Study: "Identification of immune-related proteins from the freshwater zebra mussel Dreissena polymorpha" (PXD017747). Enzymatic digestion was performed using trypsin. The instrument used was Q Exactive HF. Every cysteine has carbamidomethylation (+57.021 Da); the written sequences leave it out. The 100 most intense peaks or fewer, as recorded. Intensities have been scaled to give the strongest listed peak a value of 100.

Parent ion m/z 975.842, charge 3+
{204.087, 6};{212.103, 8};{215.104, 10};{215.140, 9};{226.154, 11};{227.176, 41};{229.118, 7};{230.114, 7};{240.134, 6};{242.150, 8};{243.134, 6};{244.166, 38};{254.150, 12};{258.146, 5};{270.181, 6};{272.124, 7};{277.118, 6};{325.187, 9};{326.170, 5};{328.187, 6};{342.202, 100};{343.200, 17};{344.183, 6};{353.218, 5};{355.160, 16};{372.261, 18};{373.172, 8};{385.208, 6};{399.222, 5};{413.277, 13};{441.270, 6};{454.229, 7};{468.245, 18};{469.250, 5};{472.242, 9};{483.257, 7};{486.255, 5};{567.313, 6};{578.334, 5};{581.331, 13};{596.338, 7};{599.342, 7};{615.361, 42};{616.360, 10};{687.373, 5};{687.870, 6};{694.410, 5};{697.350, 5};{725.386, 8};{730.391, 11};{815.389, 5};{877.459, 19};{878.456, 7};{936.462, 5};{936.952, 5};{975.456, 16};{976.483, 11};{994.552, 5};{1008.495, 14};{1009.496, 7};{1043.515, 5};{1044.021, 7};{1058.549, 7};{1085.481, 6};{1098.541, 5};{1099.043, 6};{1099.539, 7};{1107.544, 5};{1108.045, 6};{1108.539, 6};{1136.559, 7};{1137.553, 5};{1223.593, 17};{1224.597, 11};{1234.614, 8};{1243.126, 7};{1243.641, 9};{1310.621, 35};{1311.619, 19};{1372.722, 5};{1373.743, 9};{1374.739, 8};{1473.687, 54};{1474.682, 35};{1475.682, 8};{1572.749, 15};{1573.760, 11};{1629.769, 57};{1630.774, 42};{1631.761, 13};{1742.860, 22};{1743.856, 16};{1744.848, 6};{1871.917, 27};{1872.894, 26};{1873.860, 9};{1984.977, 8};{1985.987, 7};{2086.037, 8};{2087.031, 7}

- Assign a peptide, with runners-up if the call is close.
  LLDVGTIQTIELGVYSSQMFDGWKPK (confident)

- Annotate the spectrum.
  b3 (342.202), y14 (1629.769), y12 (1473.687), y5 (615.361), y14+i (1630.774), b2 (227.176), y2 (244.166), y12+i (1474.682), y11 (1310.621), y16 (1871.917), y15 (1742.860), y11+i (1311.619), y7 (877.459), y3 (372.261), int TIQ (343.200), y10 (1223.593), y15+i (1743.856), y13 (1572.749), y8 (1008.495), b6-H2O (581.331), a4 (413.277), y13+i (1573.760), y2-H2O (226.154), y6 (730.391), y10+i (1224.597), y5+i (616.360), int DV (215.104), int QTIE (472.242), int TI (215.140), int TIQ-H2O (325.187), y17 (1984.977), y18 (2086.037), int IQ (242.150), int QT-H2O (212.103), y22-NH3²⁺ (1234.614), int DVGT (373.172), y12+2i (1475.682), y8+i (1009.496), int DVG (272.124), b6 (599.342), int QT (230.114), y18+i (2087.031), int LD (229.118), y18²⁺+i (1044.021), y7+i (878.456), y9 (1136.559), y17+i (1985.987), y19-H2O²⁺+2i (1099.539), y22²⁺ (1243.126), y19²⁺+i (1108.045), int IE (243.134), y19²⁺+2i (1108.539), int VGT-H2O (240.134), int LDV (328.187), b4 (441.270), y19-H2O²⁺+i (1099.043), int LDVG (385.208), y15+2i (1744.848), int LGV (270.181), int TIE (344.183), y19-H2O²⁺ (1098.541), b7-H2O (694.410), y14²⁺ (815.389), y16²⁺ (936.462), y19²⁺ (1107.544), y18²⁺ (1043.515), int VGT (258.146), int TIE-H2O (326.170), int ELGV (399.222), y9+i (1137.553)

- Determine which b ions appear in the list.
  b2, b3, b4 and b6.